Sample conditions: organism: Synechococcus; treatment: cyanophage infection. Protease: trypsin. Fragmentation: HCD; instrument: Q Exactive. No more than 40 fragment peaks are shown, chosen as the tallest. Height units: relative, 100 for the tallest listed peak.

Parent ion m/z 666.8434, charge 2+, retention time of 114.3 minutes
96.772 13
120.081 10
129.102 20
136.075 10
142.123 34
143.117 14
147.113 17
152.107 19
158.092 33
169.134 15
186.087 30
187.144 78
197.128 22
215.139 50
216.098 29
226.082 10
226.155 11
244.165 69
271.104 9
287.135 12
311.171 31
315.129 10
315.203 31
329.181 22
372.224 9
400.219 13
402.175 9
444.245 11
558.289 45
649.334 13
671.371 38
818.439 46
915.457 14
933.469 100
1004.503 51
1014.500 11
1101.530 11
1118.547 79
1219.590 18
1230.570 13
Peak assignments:
| m/z | ion |
|---|---|
| 147.113 | y1+ +K |
| 244.165 | y2+ +P |
| 315.203 | y3+ +A |
| 444.245 | y4+ +E |
| 558.289 | y5+ +N |
| 671.371 | y6+ +I |
| 818.439 | y7+ +F |
| 933.469 | y8+ +S[+27.9949] |
| 1004.503 | y9+ +A |
| 1118.547 | y10+ +N |
| 1219.590 | y11+ +T |
| 215.139 | b2+ +LT |
| 329.181 | b3+ +N |
| 400.219 | b4+ +A |
| 129.102 | y1-H2O+ |
| 226.155 | y2-H2O+ |
| 915.457 | y8-H2O+ |
| 1101.530 | y10-NH3+ |
| 197.128 | b2-H2O+ |
| 311.171 | b3-H2O+ |
| 187.144 | a2+ |
| 372.224 | a4+ |
| 158.092 | NA-CO internal |
| 186.087 | NA internal |
| 216.098 | TN internal |
| 287.135 | TNA internal |
| 315.129 | NEA internal |
| 120.081 | imm. F |
Assignment: LTNAS[+27.9949]FINEAPK
ID confidence: 0.90
Modifications: formylation on S5; Monoisotopic mass: 1331.6721 Da; Precursor error: +0.1 ppm; Explained intensity: 84%; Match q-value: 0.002